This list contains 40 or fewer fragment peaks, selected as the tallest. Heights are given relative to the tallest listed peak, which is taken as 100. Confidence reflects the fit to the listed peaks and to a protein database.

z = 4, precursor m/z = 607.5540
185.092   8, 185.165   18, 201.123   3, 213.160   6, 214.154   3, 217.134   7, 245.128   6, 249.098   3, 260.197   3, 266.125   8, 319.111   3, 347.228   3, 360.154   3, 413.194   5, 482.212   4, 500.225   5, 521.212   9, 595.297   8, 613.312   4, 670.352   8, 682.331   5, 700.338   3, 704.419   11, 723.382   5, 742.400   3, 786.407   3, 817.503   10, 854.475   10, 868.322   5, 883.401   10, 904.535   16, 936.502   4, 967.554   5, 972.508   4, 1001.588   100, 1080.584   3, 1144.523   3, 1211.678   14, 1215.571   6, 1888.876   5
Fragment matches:
ion	m/z
y2+ +KL	260.197
y3+ +S	347.228
y6+ +HAD	670.352
y8+ +AI	854.475
y9+ +I	967.554
y11+ +PF	1211.678
b2+ +[Carbamidomethyl]-AH	266.125
b3+ +F	413.194
b4+ +S	500.225
b5+ +I	613.312
b6+ +S	700.338
b4-H2O+	482.212
b5-H2O+	595.297
b6-H2O+	682.331
b8-H2O+	883.401
internal-DPF	360.154
Hits:
#1 [Carbamidomethyl]-AHFSISNSAEDPFIAIHADSKL, weak, 55%
#2 AH[Carbamidomethyl]FSISNSAEDPFIAIHADSKL, very weak, 20%
#3 anything else, very weak, 25%
Positional isomers that this scan does not fully resolve.
Neutral mass: 2426.187 Da

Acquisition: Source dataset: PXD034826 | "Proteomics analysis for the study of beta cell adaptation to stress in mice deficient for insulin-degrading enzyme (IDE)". The analysed material came from Mus musculus. Sample details: strain: NOD; material: pancreatic islets. Cleavage enzyme: trypsin. Note that the instrument was timsTOF. Where isotope peaks gave a fragment's charge, it was converted to its singly charged m/z.